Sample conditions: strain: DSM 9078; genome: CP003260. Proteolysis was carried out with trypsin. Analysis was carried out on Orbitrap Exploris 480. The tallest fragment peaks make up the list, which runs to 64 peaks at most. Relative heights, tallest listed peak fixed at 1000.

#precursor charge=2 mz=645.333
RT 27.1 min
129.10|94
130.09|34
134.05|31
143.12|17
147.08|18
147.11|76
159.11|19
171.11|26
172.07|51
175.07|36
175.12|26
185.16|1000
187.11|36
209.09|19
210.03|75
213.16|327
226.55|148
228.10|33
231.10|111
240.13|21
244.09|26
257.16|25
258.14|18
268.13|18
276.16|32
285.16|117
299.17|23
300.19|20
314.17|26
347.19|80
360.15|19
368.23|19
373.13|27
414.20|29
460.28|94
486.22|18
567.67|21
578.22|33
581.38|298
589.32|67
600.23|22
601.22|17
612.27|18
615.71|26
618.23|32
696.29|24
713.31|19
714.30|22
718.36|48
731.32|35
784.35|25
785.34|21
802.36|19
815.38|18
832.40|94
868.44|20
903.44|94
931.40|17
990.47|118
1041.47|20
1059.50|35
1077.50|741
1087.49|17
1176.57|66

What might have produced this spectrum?
IVSSANEELAEK
Certainty: confident, 99%

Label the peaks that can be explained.
ion	m/z
y1-H2O	129.10
y1-NH3	130.09
int(SS-CO)	147.08
y1	147.11
int(VS-CO)	159.11
int(SS)	175.07
a2	185.16
int(VS)	187.11
b2	213.16
int(NE)	244.09
y2-H2O	258.14
y2	276.16
b3	300.19
int(ELA)	314.17
y3	347.19
int(SSAN)	360.15
int(NEE)	373.13
y4	460.28
int(NEEL)	486.22
y5	589.32
y6	718.36
y7-NH3	815.38
y7	832.40
y8	903.44
y9	990.47
y10-H2O	1059.50
y10	1077.50
y11	1176.57